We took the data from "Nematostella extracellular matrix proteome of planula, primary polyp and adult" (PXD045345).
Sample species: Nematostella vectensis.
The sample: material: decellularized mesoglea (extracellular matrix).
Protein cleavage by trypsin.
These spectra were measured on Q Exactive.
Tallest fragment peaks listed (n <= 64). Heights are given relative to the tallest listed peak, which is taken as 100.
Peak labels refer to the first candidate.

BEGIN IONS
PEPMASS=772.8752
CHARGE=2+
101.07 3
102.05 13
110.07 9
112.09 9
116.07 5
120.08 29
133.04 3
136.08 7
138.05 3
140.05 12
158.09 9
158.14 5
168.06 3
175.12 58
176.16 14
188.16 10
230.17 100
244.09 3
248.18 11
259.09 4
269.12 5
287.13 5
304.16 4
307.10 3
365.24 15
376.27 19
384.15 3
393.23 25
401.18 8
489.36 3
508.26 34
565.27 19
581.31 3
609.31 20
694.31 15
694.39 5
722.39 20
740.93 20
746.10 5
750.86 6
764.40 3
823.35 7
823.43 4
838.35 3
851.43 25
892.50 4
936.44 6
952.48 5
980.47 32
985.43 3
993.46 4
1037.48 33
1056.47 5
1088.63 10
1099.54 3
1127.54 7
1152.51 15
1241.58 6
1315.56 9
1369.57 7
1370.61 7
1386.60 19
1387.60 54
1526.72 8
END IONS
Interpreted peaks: 102.05 [immonium E], 112.09 [immonium R-17], 120.08 [immonium F], 136.08 [immonium Y], 158.09 [y1-17], 175.12 [y1], 230.17 [intact tag], 244.09 [NE internal], 259.09 [EE internal], 287.13 [y2-17], 304.16 [y2], 365.24 [a1], 393.23 [b1], 401.18 [y3-17], 508.26 [b2], 565.27 [y4], 581.31 [a3], 609.31 [b3], 694.31 [y5], 694.39 [a4], 722.39 [b4], 823.35 [y6], 823.43 [a5], 851.43 [b5], 936.44 [y7], 952.48 [a6], 980.47 [b6], 1037.48 [y8], 1127.54 [b7], 1152.51 [y9], 1241.58 [b8], 1370.61 [b9]
Call: (tmt)-YDTIEEFNER - 99%
Modifications: a TMT 6/10/11-plex tag on the N-terminus
Elemental formula: C65[13C]4H102N15[15N]O24
Calculated mass: 1543.7357 Da
Precursor mass error: +0.1 ppm
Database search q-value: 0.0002
Order not fixed by the main ion series: none